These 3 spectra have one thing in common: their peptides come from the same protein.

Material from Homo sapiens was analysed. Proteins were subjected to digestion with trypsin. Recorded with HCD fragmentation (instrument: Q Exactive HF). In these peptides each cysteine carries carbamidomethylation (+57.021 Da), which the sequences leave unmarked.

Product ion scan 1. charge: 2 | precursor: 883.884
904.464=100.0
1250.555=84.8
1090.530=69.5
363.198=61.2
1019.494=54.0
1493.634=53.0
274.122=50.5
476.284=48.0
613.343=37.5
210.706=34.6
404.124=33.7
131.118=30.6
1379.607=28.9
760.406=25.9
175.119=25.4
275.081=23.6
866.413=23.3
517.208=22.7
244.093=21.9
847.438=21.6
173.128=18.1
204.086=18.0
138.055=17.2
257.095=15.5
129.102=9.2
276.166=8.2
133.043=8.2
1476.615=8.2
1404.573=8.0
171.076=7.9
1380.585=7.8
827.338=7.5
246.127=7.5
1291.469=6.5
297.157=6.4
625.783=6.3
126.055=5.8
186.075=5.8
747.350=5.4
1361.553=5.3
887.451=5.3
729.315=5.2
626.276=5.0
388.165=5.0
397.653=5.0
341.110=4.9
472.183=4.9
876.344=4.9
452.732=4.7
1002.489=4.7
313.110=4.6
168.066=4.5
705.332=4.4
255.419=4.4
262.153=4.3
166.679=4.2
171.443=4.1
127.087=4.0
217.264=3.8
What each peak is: 175.12 (y1) | 276.17 (y2) | 363.20 (y3) | 476.28 (y4) | 613.34 (y5) | 760.41 (y6) | 847.44 (y7) | 904.46 (y8) | 452.73 (y8^2) | 1019.49 (y9) | 1090.53 (y10) | 1250.56 (y11) | 625.78 (y11^2) | 1379.61 (y12) | 1493.63 (y13) | 827.34 (y14^2) | 274.12 (b2) | 388.17 (b3) | 517.21 (b4) | 1291.47 (b11) | 1404.57 (b12) | 887.45 (y8-17) | 1476.62 (y13-17) | 246.13 (a2) | 244.09 (int. NE) | 275.08 (int. CN) | 404.12 (int. CNE) | 133.04 (C(cam) immonium)
Best hit: LCNECADGSFHLSTR
Probability: 99%

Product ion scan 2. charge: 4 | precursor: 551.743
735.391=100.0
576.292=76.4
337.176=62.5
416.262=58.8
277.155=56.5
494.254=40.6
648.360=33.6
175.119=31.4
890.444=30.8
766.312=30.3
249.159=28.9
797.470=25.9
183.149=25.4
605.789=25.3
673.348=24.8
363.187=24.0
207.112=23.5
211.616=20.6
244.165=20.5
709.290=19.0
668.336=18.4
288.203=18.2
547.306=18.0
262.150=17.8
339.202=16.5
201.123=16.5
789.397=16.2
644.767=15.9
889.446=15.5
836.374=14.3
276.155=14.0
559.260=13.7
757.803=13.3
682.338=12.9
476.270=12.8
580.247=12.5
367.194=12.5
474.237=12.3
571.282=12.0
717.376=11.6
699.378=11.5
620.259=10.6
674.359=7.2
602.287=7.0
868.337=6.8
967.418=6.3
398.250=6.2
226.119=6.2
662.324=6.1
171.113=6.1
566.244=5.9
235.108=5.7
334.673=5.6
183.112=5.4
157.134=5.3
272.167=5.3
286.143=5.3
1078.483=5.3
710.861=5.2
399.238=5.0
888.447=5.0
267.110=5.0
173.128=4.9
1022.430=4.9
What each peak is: 175.12 (y1) | 288.20 (y2) | 416.26 (y3) | 576.29 (y4) | 673.35 (y5) | 337.18 (y5^2) | 1022.43 (b9) | 580.25 (b10^2) | 644.77 (b11^2) | 709.29 (b12^2) | 766.31 (b13^2) | 398.25 (y3-18) | 399.24 (y3-17) | 559.26 (y4-17) | 757.80 (b13-17^2) | 286.14 (int. GDL)
Best hit: DGFKGDLCEHEENPCQLR
Probability: 99%

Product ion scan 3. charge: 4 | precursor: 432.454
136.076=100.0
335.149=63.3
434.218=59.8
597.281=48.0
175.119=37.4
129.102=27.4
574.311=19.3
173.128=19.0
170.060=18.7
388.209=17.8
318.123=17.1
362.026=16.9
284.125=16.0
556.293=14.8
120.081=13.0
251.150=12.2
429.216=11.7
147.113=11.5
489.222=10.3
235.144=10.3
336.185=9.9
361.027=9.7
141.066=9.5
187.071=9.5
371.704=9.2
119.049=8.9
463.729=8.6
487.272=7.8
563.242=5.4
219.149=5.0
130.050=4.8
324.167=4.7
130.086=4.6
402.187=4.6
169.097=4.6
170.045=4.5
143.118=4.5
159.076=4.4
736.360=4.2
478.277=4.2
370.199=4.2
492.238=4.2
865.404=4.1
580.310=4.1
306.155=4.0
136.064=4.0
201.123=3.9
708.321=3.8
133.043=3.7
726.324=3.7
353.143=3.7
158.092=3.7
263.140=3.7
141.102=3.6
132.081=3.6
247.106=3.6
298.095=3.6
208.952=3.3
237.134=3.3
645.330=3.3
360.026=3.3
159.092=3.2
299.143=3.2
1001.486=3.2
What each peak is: 175.12 (y1) | 335.15 (y2) | 434.22 (y3) | 597.28 (y4) | 299.14 (y4^2) | 726.32 (y5) | 251.15 (b2) | 388.21 (b3) | 487.27 (b4) | 574.31 (b5) | 336.19 (b6^2) | 371.70 (b7^2) | 429.22 (b8^2) | 1001.49 (b10) | 158.09 (y1-17) | 318.12 (y2-17) | 708.32 (y5-18) | 370.20 (b3-18) | 556.29 (b5-18) | 463.73 (b9-18^2) | 492.24 (b10-18^2) | 141.10 (int. PA-28) | 159.08 (int. AD-28) | 169.10 (int. PA) | 187.07 (int. AD) | 235.14 (int. YV-28) | 237.13 (int. HV) | 263.14 (int. YV) | 284.13 (int. PAD) | 306.16 (int. HVS-18) | 324.17 (int. HVS) | 133.04 (C(cam) immonium) | 136.08 (Y immonium)
Best hit: LHHVSPADSGEYVCR
Probability: 99%

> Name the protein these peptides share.
Basement membrane-specific heparan sulfate proteoglycan core protein (HSPG2, P98160).